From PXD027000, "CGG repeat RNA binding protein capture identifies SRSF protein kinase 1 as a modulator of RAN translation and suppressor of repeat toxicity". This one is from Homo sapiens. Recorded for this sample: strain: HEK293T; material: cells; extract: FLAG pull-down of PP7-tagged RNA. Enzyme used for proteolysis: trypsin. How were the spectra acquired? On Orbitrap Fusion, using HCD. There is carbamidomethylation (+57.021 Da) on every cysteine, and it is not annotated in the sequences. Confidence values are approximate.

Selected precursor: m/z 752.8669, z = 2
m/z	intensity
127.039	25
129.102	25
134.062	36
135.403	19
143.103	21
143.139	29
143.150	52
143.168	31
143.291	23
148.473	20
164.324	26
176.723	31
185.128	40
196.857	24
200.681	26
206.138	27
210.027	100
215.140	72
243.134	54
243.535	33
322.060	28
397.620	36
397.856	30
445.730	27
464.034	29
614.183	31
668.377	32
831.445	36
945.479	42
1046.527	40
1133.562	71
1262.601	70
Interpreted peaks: y1 = 185.128, y5 = 668.377, y7 = 945.479, y8 = 1046.527, y9 = 1133.562, y10 = 1262.601, b2 = 243.134, a2 = 215.140
Candidate peptides: {"LEESTNYNQQLR[Label:13C(6)15N(4)]": "99%"}
Modifications: a heavy SILAC label on R12
Formula: C56[13C]6H99N15[15N]4O24
Monoisotopic mass: 1503.7193 Da
Mass error: -0.0 ppm
Matched intensity: 35%
Cleavages seen: 6 of 11
From protein: Girdin (CCDC88A, Q3V6T2)
Species: Homo sapiens
Observed mass: 1503.719 Da
Order not fixed by the main ion series: L1-E2, N6-Y7, N8-L11